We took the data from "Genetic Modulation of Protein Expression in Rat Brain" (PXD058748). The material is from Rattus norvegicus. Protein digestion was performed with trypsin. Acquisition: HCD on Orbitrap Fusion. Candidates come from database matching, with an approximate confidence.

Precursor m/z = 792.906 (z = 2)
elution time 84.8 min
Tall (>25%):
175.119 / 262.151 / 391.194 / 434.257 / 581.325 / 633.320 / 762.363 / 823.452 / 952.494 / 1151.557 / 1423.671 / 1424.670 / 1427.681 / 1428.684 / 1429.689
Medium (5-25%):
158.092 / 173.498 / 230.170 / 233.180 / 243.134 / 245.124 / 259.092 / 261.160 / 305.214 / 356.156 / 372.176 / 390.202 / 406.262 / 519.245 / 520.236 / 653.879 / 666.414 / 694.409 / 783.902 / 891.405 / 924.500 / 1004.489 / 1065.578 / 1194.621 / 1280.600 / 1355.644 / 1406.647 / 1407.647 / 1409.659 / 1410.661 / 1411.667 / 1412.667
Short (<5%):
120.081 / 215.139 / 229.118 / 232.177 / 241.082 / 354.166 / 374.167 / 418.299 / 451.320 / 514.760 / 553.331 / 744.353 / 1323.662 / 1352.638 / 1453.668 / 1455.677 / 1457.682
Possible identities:
1. [TMTpro]-EFLEELEESR: confident
Modifications: a TMTpro tag on the N-terminus
Chemical formula: C63[13C]7H110N14[15N]2O25
Calculated mass: 1583.8004 Da
Cleavages seen: 9 of 9
Ions assigned:
mz,ion
120.081,immonium F
158.092,y1-NH3+
175.119,y1+
215.139,internal LE-CO
241.082,internal EE-H2O
243.134,internal LE
245.124,y2-NH3+
259.092,internal EE
261.160,internal FL
262.151,y2+
305.214,tag ion
354.166,internal LEE-H2O
372.176,internal LEE
374.167,y3-NH3+
390.202,internal FLE
391.194,y3+
406.262,a1+
434.257,b1+
519.245,internal FLEE
520.236,y4+
553.331,a2+
581.325,b2+
633.320,y5+
666.414,a3+
694.409,b3+
744.353,y6-H2O+
762.363,y6+
783.902,precursor-H2O++
823.452,b4+
891.405,y7+
924.500,a5+
952.494,b5+
1004.489,y8+
1065.578,b6+
1151.557,y9+
1194.621,b7+
1323.662,b8+